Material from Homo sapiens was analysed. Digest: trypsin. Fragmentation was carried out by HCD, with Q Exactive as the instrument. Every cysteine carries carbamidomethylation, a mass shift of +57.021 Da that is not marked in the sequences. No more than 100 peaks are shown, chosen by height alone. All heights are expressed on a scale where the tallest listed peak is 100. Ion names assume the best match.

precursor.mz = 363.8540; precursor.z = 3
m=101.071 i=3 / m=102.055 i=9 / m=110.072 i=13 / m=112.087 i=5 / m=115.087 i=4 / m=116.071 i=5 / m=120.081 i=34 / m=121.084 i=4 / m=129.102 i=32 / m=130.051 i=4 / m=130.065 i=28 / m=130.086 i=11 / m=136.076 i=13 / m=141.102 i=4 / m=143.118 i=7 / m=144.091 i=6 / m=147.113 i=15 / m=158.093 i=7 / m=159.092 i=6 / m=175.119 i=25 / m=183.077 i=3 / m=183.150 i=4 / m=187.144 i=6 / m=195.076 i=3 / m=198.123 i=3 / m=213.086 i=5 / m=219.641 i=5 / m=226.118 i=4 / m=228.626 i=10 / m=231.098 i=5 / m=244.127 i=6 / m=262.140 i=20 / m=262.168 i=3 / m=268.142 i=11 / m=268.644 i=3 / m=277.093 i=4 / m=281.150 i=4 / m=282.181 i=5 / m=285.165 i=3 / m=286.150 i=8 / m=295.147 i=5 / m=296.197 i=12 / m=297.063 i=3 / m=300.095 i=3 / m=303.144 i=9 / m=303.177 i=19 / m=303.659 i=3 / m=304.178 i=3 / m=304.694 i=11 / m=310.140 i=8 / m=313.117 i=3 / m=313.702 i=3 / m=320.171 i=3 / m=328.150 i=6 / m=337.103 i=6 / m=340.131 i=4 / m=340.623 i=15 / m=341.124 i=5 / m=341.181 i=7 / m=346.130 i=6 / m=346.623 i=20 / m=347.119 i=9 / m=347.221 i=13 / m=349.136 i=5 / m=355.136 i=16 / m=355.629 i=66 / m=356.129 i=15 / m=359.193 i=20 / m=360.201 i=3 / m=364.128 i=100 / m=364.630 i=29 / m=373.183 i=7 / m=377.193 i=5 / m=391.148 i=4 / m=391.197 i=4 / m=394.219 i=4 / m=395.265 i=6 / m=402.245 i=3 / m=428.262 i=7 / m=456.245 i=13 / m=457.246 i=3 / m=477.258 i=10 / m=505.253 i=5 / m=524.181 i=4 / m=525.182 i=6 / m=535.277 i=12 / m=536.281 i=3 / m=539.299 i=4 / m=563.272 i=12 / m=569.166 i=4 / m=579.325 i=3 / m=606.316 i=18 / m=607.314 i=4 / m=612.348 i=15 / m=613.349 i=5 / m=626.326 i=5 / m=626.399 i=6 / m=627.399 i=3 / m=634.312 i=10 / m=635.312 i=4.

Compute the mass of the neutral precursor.
1088.540 Da, calculated as (m/z − 1.00728) × 3.

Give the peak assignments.
147.113 -> y1 +K; 262.140 -> y2 +D; 359.193 -> y3 +P; 456.245 -> y4 +P; 228.626 -> y4 2+; 320.171 -> b2 +YR; 377.193 -> b3 +G; 563.272 -> b4 +W; 634.312 -> b5 +A; 129.102 -> y1-H2O; 130.086 -> y1-NH3; 244.127 -> y2-H2O; 341.181 -> y3-H2O; 303.144 -> b2-NH3; 535.277 -> a4; 606.316 -> a5; 112.087 -> imm. R-NH3; 136.076 -> imm. Y; 159.092 -> imm. W; 457.246 -> y4 M+1; 536.281 -> a4 M+1; 607.314 -> a5 M+1; 635.312 -> b5 M+1

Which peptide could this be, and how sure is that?
  YRGWAPPDK, high, 99%

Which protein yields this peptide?
Metalloproteinase inhibitor 3 (TIMP3, P35625), residues 195 to 203.